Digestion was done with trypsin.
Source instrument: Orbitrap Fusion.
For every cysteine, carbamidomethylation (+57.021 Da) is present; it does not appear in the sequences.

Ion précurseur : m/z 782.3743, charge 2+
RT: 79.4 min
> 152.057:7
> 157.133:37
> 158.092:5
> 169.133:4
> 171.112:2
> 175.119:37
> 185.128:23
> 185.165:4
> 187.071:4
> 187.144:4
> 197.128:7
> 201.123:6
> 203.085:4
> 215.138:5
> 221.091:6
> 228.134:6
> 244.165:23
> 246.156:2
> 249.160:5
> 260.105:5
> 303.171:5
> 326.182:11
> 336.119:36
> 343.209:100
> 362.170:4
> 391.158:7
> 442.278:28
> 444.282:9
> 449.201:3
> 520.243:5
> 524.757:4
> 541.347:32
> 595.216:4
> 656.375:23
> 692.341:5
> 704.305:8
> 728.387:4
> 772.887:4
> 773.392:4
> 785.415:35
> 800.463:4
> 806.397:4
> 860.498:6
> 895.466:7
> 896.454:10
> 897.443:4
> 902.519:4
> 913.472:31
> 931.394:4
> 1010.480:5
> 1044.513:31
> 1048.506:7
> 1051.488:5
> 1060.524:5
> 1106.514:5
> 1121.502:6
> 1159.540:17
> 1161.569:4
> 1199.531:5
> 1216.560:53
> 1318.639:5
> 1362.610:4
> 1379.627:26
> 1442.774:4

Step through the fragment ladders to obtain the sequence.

With a charge of 2+, the precursor at m/z 782.3743 amounts to 1562.734 Da as a neutral molecule.

y ladder from the C-terminus, baseline water + proton = 19.018:
y1 175.119: +156.101 = R
y2 246.156: +71.037 = A
y3 343.209: +97.053 = P
y4 442.278: +99.069 = V
y5 541.347: +99.069 = V
y6 656.375: +115.028 = D
y7 785.415: +129.040 = E
y8 913.472: +128.057 = Q
y9 1044.513: +131.041 = M
y10 1159.540: +115.027 = D
y11 1216.560: +57.020 = G
y12 1379.627: +163.067 = Y
Remaining mass between the last y ion and MH+: 184.11 = a gap, perhaps A + L/I

b ladder as read from the N-terminus, with a proton (1.007) as the base:
b2 185.128: +184.121 = a gap, perhaps A + L/I
b? 520.243: +335.115 = an unresolved gap

Sequence with mass gaps: [184.121]YGDMQEDVVPAR.

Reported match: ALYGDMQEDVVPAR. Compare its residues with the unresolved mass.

184.121: AL, 184.121 by calculation
The peptide's calculated mass is 1562.740 Da.

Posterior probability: 0.99
Matched peaks:
* 157.133 = a2
* 158.092 = y1-NH3
* 169.133 = int. VP-CO
* 175.119 = y1
* 185.128 = b2
* 197.128 = int. VP
* 221.091 = int. YG
* 246.156 = y2
* 260.105 = int. MQ
* 326.182 = y3-NH3
* 336.119 = int. YGD
* 343.209 = y3
* 442.278 = y4
* 449.201 = int. LYGD
* 520.243 = b5
* 541.347 = y5
* 656.375 = y6
* 785.415 = y7
* 895.466 = y8-H2O
* 896.454 = y8-NH3
* 913.472 = y8
* 1044.513 = y9
* 1159.540 = y10
* 1199.531 = y11-NH3
* 1216.560 = y11
* 1362.610 = y12-NH3
* 1379.627 = y12